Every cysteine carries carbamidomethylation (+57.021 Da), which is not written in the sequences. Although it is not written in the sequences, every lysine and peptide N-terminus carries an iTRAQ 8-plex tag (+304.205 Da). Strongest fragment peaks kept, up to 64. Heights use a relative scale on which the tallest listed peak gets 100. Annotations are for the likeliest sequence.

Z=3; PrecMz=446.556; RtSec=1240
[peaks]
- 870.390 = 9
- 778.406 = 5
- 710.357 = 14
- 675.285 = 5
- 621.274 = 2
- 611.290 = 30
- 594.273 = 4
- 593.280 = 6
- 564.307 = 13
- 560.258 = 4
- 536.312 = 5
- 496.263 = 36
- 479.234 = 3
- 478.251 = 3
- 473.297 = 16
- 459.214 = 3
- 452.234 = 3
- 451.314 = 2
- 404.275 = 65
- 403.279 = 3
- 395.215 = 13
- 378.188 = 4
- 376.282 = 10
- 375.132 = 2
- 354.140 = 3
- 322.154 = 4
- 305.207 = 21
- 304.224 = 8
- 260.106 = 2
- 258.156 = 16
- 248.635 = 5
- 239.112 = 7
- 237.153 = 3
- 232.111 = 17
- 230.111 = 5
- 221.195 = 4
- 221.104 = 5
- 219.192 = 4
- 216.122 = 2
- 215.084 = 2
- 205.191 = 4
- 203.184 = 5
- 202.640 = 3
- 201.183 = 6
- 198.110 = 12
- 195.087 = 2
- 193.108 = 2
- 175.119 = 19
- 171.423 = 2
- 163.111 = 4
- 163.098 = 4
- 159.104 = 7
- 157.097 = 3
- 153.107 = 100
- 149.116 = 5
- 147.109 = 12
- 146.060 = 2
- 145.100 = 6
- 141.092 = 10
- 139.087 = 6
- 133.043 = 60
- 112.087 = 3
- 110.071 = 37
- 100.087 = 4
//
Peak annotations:
110.071 → Imm-H
112.087 → Imm-R-NH3
133.043 → Imm-C(cam)
175.119 → y1
198.110 → y3-CH4SO(2+)
230.111 → y3(2+)
258.156 → y2-CH4SO
322.154 → y2
354.140 → int DTH
375.132 → int CVD
376.282 → a1
395.215 → y3-CH4SO
404.275 → b1
459.214 → y3
496.263 → y4-CH4SO
536.312 → a2
560.258 → y4
564.307 → b2
611.290 → y5-CH4SO
675.285 → y5
710.357 → y6-CH4SO
778.406 → b4
870.390 → y7-CH4SO
Peptide: VCVDTHM[+15.9949]R, 0.99
Calculated mass: 1336.6534 Da; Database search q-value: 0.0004; Residues whose order the peaks leave open: none

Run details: Species sampled: Capra hircus. Sample conditions: strain: Anhui white goat; material: ovary; itraq mix: prepubertal and pubertal ovaries. Digestion of the proteins employed trypsin. Note that the instrument was Q Exactive HF.